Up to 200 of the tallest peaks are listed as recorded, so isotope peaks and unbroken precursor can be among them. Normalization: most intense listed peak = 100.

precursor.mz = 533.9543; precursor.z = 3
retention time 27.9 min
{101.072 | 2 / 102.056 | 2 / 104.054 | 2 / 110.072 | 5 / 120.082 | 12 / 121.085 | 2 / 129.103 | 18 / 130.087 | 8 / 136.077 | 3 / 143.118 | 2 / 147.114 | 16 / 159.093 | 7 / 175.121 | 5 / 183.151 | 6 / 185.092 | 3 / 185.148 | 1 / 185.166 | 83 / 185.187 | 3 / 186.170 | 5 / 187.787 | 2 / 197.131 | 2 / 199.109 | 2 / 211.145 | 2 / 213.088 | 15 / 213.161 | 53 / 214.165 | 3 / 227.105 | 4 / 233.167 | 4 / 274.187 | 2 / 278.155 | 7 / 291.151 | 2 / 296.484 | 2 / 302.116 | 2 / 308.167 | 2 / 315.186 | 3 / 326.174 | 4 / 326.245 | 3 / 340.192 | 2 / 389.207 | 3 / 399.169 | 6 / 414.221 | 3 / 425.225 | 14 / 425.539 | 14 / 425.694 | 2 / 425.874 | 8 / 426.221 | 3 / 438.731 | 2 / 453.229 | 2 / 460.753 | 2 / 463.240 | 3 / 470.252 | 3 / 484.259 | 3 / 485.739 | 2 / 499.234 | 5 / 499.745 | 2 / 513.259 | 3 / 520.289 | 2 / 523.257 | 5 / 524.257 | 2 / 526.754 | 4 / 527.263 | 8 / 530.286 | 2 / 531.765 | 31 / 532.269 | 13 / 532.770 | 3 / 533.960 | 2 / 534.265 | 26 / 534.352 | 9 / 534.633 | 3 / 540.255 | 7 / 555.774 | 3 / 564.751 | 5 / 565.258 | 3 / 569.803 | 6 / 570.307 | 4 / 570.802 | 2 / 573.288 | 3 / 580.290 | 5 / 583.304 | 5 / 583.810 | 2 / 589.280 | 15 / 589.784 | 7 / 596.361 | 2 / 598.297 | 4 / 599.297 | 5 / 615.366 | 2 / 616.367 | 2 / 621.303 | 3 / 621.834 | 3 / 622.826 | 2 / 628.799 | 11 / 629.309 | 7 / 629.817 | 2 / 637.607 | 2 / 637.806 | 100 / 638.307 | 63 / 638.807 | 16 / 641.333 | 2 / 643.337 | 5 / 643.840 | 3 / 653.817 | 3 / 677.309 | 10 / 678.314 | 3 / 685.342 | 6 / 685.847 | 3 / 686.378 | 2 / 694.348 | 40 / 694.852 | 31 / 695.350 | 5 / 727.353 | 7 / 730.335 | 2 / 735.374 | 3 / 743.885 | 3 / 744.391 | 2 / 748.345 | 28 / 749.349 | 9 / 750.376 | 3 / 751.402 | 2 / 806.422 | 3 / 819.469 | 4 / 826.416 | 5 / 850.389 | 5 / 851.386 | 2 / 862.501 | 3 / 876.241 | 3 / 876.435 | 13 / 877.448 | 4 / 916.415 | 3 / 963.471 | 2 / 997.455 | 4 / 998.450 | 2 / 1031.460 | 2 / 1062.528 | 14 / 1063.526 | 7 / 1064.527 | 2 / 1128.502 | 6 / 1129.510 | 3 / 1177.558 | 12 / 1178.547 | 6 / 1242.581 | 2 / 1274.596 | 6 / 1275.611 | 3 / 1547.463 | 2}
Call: LVLPDWKAHDFMK (very strong)
Modifications: none | Formula: C76H114N18O18S | Error: +8.2 ppm | Explained intensity: 73% | Cleavages seen: 12 of 12 | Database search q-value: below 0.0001 | From protein: FAD-dependent pyridine nucleotide-disulfide oxidoreductase (DEACI_0789, A0A8S0WHM5) | Taxon: Acididesulfobacillus acetoxydans | Order not fixed by the main ion series: none
Ions assigned: 637.806 -> y10++, 185.166 -> a2+, 638.307 -> y10++ isotope, 213.161 -> b2+, 694.348 -> y11++, 694.852 -> y11++ isotope, 531.765 -> y8++, 748.345 -> y6+, 129.103 -> y1-H2O+, 638.807 -> y10++ 2nd isotope, 147.114 -> y1+, 589.280 -> y9++, 213.088 -> int. PD, 425.539 -> y10+++, 425.225 -> y3+, 1062.528 -> y8+, 876.435 -> y7+, 532.269 -> y8++ isotope, 120.082 -> imm(F), 1177.558 -> y9+, 628.799 -> y10-H2O++, 677.309 -> y5+, 749.349 -> y6+ isotope, 425.874 -> y10+++ isotope, 130.087 -> y1-NH3+, 527.263 -> int. PDWK, 159.093 -> imm(W), 278.155 -> y2+, 1063.526 -> y8+ isotope, 589.784 -> y9++ isotope, 540.255 -> y4+, 399.169 -> int. PDW, 685.342 -> y11-H2O++, 1274.596 -> y10+, 183.151 -> int. LP-CO, 186.170 -> a2+ isotope, 695.350 -> y11++ 2nd isotope, 110.072 -> imm(H), 523.257 -> y8-NH3++, 326.174 -> int. LPD, 326.245 -> b3+, 685.847 -> y11-H2O++ isotope, 532.770 -> y8++ 2nd isotope, 743.885 -> y12++, 185.092 -> int. PD-CO, 214.165 -> b2+ isotope, 735.374 -> y12-NH3++, 678.314 -> y5+ isotope, 315.186 -> int. WK, 730.335 -> y6-H2O+, 104.054 -> imm(M), 302.116 -> int. DW, 438.731 -> y7++, 211.145 -> int. LP, 1064.527 -> y8+ 2nd isotope, 744.391 -> y12++ isotope, 121.085 -> imm(F) isotope
Looks chimeric with: IGAGHLHPHFAFVDPELVQESHAR (5+, m/z 533.68): 175.121 -> y1+, 470.252 -> y4+, 599.297 -> y5+, 686.378 -> b7+, 727.353 -> y6+, 826.416 -> y7+

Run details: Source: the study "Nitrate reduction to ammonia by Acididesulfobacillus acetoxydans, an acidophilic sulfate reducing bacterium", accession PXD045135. The sample was sourced from Acididesulfobacillus acetoxydans. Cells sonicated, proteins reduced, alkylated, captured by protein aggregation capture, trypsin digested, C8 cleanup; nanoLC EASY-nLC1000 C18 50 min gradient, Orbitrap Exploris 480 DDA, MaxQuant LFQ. Recorded for this sample: strain: DSM 29876; material: cells; medium: anoxic basal medium with glycerol and yeast extract; time: mid-exponential phase; treatment: nitrate as electron acceptor (20 mM nitrate). Digestion: trypsin. The spectra come from Orbitrap Exploris 480, and fragmentation was by HCD.